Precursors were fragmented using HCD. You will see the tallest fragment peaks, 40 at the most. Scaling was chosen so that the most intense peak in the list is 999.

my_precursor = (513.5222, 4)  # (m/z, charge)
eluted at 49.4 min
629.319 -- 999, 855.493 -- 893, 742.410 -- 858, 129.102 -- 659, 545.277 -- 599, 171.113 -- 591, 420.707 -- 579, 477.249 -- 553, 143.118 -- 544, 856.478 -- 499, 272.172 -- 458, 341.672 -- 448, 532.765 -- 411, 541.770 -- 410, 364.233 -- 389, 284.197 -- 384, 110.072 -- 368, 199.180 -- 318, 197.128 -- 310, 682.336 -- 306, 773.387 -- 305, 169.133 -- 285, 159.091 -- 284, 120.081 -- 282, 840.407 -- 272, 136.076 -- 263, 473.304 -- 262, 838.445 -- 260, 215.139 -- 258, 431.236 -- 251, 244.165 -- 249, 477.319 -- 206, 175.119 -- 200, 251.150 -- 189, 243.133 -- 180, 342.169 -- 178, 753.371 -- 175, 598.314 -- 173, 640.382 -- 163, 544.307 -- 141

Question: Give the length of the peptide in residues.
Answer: Number of residues: 18.

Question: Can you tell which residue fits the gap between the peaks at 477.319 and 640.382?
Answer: Gap: 163.063 | Match: tyrosine (Y) | Residue mass: 163.063

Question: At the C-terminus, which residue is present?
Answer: Arginine, R.

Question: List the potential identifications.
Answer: LIHLYSELELSAHNAANR 99%

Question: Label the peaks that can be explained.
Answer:
immonium H: 110.072
immonium Y: 136.076
y1: 175.119
a2: 199.180
internal-EL-28: 215.139
internal-EL: 243.133
internal-IH: 251.150
y6^2: 341.672
b3: 364.233
y8^2: 420.707
y4: 431.236
y9^2: 477.249
b4: 477.319
y10-18^2: 532.765
y10^2: 541.770
y5: 545.277
y11^2: 598.314
b5: 640.382
y6: 682.336
y7: 753.371
b7-18: 838.445
y8: 840.407

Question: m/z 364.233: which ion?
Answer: What appears at m/z 364.233 is b3, namely the first 3 residues (LIH), charge 1+.